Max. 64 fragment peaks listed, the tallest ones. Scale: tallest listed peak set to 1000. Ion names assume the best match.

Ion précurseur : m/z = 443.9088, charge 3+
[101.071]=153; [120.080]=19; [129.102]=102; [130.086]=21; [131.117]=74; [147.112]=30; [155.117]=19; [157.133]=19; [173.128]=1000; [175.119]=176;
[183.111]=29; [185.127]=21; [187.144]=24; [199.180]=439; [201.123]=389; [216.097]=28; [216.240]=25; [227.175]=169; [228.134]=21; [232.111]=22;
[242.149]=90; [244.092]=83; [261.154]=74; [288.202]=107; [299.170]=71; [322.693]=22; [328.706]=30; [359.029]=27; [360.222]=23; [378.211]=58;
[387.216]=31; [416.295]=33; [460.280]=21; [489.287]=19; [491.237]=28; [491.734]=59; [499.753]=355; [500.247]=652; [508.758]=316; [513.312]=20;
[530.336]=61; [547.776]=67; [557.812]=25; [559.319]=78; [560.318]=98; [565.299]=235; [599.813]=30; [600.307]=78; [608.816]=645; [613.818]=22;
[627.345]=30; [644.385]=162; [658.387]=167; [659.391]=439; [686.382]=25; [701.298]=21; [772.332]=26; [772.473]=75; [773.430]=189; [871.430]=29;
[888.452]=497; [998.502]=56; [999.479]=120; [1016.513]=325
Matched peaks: [(175.12, "y_1+ +R"), (288.20, "y_2+ +L"), (416.30, "y_3+ +K"), (530.34, "y_4+ +N"), (644.39, "y_5+ +N"), (322.69, "y_5++"), (773.43, "y_6+ +E"), (387.22, "y_6++"), (888.45, "y_7+ +D"), (1016.51, "y_8+ +Q"), (508.76, "y_8++"), (565.30, "y_9++ +I"), (608.82, "y_10++ +S"), (201.12, "b_2+ +IS"), (513.31, "y_4-NH3+"), (378.21, "y_6-H2O++"), (871.43, "y_7-NH3+"), (998.50, "y_8-H2O+"), (999.48, "y_8-NH3+"), (499.75, "y_8-H2O++"), (500.25, "y_8-NH3++"), (599.81, "y_10-H2O++"), (600.31, "y_10-NH3++"), (183.11, "b_2-H2O+"), (173.13, "a_2+"), (216.10, "internal-QD-CO"), (242.15, "internal-IQ"), (244.09, "internal-QD"), (101.07, "imm. Q")]
Sequence: ISIQDENNKLR - very strong
Modified residues: none
Monoisotopic mass: 1328.7048 Da
Precursor mass error: -0.2 ppm
Cleavages seen: 10 of 10
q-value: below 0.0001

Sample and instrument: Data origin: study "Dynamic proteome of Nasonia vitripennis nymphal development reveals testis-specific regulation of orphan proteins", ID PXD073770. The sample is from Nasonia vitripennis. Digest: trypsin. Acquired on Q Exactive HF.